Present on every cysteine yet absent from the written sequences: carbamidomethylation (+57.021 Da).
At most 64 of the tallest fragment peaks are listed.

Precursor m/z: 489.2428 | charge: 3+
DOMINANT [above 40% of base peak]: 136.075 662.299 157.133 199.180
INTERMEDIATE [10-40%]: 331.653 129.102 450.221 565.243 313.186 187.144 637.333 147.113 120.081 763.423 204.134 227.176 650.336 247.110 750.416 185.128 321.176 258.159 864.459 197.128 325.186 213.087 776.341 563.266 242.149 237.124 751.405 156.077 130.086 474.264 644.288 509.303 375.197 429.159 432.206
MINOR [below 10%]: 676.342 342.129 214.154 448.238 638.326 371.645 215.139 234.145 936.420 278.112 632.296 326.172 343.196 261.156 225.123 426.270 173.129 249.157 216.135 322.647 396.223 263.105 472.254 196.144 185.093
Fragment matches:
147.11	y1+ +K
234.15	y2+ +S
321.18	y3+ +S
450.22	y4+ +E
565.24	y5+ +D
662.30	y6+ +P
331.65	y6++
776.34	y7+ +N
185.13	b2+ +AI
313.19	b3+ +Q
426.27	b4+ +L
129.10	y1-H2O+
130.09	y1-NH3+
216.14	y2-H2O+
432.21	y4-H2O+
644.29	y6-H2O+
322.65	y6-H2O++
632.30	y11-H2O++
509.30	b5-H2O+
157.13	a2+
185.09	int. PD-CO
187.14	int. LT-CO
197.13	int. LT-H2O
213.09	int. PD
214.15	int. IQ-CO
215.14	int. LT
242.15	int. IQ
278.11	int. YN
325.19	int. QLT-H2O
342.13	int. PDE
343.20	int. QLT
429.16	int. PDES
136.08	imm Y
Match: AIQLTYNPDESSK
Certainty: 0.99
Mods: none | Calculated monoisotopic mass: 1464.7096 Da | Error: -2.1 ppm | Backbone bonds with an ion: 10 of 12 | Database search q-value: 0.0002 | From protein: Fibrinogen gamma chain (FGG, P02679) | Protein's organism: Homo sapiens

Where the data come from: The sample is from Homo sapiens. The study compares the secreted proteome of human bone marrow mesenchymal stromal cells with that of leukocyte- and platelet-rich fibrin, an established growth-factor therapy, in the context of wound healing and regeneration. Conditioned media from three donors per group were analysed by label-free quantitative proteomics, with an additional pooled sample per group. Experimental condition: material: L-PRF conditioned medium; extract: conditioned medium, 3 kDa ultrafiltration. The peptides result from digestion with trypsin. MS2 spectra: HCD, acquired on LTQ Orbitrap Elite.